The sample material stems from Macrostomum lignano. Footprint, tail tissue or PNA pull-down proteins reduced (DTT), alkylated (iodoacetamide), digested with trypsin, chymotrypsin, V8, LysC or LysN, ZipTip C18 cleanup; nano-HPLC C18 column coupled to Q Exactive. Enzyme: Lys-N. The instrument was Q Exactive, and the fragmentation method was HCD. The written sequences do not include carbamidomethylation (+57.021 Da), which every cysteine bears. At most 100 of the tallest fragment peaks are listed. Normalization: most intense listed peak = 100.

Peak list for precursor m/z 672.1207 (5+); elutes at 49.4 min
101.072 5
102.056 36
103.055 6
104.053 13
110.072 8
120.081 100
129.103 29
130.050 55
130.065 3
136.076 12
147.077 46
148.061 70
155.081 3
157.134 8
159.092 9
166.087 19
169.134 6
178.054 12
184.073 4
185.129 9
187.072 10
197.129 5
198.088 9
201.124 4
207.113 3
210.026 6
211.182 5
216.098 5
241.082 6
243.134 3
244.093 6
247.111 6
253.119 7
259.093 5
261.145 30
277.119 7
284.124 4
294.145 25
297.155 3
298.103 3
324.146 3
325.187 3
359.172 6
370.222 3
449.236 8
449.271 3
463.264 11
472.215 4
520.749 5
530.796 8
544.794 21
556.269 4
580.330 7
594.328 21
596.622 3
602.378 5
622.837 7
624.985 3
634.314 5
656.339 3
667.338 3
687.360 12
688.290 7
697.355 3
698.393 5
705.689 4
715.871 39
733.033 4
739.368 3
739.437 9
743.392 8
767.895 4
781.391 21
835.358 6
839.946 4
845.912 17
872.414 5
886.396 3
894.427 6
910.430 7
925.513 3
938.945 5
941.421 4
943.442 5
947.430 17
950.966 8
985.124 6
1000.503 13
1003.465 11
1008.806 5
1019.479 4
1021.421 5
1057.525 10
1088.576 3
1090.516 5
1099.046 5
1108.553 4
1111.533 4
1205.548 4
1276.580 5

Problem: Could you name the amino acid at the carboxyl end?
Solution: Q = glutamine.

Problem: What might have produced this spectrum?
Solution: KRAFVHWYVGEGMEEGEFAEAREDLAAMQ (0.90)

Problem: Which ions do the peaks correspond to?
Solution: 147.08: y1; 602.38: b5; 739.44: b6; 370.22: b6++; 925.51: b7; 463.26: b7++; 1088.58: b8; 544.79: b8++; 594.33: b9++; 622.84: b10++; 687.36: b11++; 715.87: b12++; 781.39: b13++; 845.91: b14++; 910.43: b15++; 938.95: b16++; 1003.47: b17++; 130.05: y1-NH3; 157.13: internal-LA-CO; 185.13: internal-LA; 187.07: internal-GE; 241.08: internal-EE-H2O; 244.09: internal-GEG; 259.09: internal-EE; 277.12: internal-EF; 324.15: internal-HW; 472.22: internal-ARED; 101.07: imm Q; 102.06: imm E; 104.05: imm M; 110.07: imm H; 120.08: imm F; 136.08: imm Y; 159.09: imm W